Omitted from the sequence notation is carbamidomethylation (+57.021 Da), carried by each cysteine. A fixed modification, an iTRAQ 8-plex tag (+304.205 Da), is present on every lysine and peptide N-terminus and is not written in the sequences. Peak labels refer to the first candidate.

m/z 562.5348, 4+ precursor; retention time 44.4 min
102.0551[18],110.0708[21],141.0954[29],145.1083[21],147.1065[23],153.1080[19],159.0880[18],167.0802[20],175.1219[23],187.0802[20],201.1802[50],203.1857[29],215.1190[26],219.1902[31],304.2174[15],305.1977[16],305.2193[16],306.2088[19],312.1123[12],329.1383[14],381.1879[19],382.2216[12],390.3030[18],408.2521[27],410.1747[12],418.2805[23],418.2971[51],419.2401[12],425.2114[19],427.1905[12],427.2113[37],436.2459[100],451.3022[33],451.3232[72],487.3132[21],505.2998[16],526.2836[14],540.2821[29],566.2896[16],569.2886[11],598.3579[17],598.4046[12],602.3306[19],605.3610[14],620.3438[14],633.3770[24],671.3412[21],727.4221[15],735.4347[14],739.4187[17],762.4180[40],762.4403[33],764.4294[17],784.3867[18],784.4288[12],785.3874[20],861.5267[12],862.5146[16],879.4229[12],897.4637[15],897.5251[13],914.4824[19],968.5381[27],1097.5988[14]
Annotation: y1 = 175.1219 | y3 = 427.2113 | y4 = 540.2821 | y5 = 671.3412 | y6 = 784.4288 | y7 = 897.5251 | y8 = 968.5381 | y9 = 1097.5988 | b1 = 436.2459 | b3 = 620.3438 | y3-NH3 = 410.1747 | y16-H2O²⁺ = 897.4637 | b3-H2O = 602.3306 | a1 = 408.2521 | immonium E = 102.0551 | immonium H = 110.0708 | tag ion = 305.2193
Proposed peptides:
1) MPSFSPAQEALLMIHDR: 0.99
Elemental formula: C92[13C]7H159N26[15N]O28S2
Precursor error: -17.5 ppm
Share of listed intensity explained: 29%
Backbone bonds with an ion: 10 of 16
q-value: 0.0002
Measured neutral mass: 2246.110 Da

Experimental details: In terms of species, the sample is from Arachis hypogaea. The sample: run type: fraction series; material: shell; extract: high-pH reversed-phase peptide fraction; itraq channels: mixed treatment conditions. Enzymatic digestion was performed using trypsin. The experiment used TripleTOF 5600 as its mass spectrometer.